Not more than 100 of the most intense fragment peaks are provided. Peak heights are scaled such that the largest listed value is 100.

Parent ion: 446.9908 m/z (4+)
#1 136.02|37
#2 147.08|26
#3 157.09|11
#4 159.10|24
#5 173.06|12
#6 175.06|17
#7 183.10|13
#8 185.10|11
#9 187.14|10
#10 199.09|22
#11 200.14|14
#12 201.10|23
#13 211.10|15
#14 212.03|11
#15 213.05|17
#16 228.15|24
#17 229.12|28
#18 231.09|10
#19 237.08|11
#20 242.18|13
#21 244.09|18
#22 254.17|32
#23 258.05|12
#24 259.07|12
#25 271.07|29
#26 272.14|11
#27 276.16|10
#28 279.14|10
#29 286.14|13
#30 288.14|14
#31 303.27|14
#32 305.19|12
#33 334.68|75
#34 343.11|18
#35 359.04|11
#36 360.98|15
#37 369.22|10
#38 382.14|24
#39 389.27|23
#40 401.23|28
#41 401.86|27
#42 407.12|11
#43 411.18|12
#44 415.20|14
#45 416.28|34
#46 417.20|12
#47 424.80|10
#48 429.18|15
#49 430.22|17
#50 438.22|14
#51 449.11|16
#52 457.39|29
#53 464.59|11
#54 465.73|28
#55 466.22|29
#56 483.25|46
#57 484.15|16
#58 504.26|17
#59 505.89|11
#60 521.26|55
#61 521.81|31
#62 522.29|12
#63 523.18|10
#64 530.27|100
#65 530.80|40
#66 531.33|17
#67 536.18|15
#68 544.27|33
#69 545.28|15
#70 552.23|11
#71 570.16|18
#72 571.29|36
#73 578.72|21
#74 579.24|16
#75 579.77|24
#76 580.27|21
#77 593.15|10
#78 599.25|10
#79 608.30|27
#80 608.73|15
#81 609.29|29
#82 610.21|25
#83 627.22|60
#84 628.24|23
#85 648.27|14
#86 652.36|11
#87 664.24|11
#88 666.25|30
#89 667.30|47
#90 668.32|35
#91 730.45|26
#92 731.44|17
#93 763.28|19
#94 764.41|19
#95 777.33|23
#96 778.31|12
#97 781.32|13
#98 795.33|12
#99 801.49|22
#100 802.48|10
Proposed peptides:
  NRPDSGVEEAWKIRK [confident, 99%]
Formula: C77H125N25O24
Calculated monoisotopic mass: 1783.9329 Da
Explained intensity: 30%
Bond coverage: 12 of 14
Residues the ladder does not order: N1-R2, P3-D4
Annotation: b2++ 136.02 | y1 147.08 | imm(W) 159.10 | b2 271.07 | y2 303.27 | y3 416.28 | y3 isotope 417.20 | y7++ 465.73 | b4 483.25 | b4 isotope 484.15 | y8++ 530.27 | y4 544.27 | y4 isotope 545.28 | b5-H2O 552.23 | b5 570.16 | y9++ 579.77 | y10++ 608.30 | b6 627.22 | b6 isotope 628.24 | y5 730.45 | y6 801.49 | y6 isotope 802.48

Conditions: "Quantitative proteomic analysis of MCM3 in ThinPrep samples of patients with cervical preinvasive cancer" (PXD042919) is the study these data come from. The biological source of the sample is Homo sapiens. The sample: material: cervical cytology cells (ThinPrep liquid-based sample); method: Orbitrap Fusion Lumos, DDA. The protease used was trypsin. Fragment m/z values are accurate only to about 0.5.